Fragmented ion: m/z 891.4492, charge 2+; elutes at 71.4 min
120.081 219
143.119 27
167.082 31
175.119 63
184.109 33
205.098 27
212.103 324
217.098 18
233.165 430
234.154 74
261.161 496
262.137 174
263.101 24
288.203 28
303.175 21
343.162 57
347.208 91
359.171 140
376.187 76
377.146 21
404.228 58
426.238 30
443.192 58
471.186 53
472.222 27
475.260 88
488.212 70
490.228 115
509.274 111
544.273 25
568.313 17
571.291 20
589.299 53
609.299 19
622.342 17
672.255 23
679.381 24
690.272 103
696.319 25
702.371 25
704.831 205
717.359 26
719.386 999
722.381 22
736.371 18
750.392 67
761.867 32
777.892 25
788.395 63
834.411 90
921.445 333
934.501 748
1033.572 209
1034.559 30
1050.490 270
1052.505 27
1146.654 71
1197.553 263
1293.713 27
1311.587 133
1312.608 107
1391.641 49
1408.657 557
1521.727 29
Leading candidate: FLLPNFESDPFATQR
Posterior probability: 99%
Bond coverage: 13 of 14
Protein match: Glutamate--tRNA ligase 1 (gltX1, Q57DB3)
Location: 146-160
Species: Brucella abortus
Measured neutral mass: 1780.884 Da
Stretches of unproven order: F1-L2
Fragment assignments: 719.386 -> y6+, 1408.657 -> y12+, 261.161 -> b2+, 233.165 -> a2+, 921.445 -> y8+, 212.103 -> int PN, 1050.490 -> y9+, 1197.553 -> y10+, 120.081 -> immonium F, 704.831 -> y12++, 359.171 -> int PNF, 1311.587 -> y11+, 690.272 -> int PNFESD, 834.411 -> y7+, 475.260 -> y4+, 488.212 -> int PNFE, 175.119 -> y1+, 404.228 -> y3+, 1391.641 -> y12-NH3+, 184.109 -> int PN-CO, 1521.727 -> y13+, 702.371 -> y6-NH3+, 696.319 -> y12-NH3++, 303.175 -> y2+, 622.342 -> y5+, 568.313 -> b5-NH3+

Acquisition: Species: Brucella abortus. Sample conditions: strain: 104-M; material: cells. Protease for the digest: trypsin. Instrument used: Q Exactive.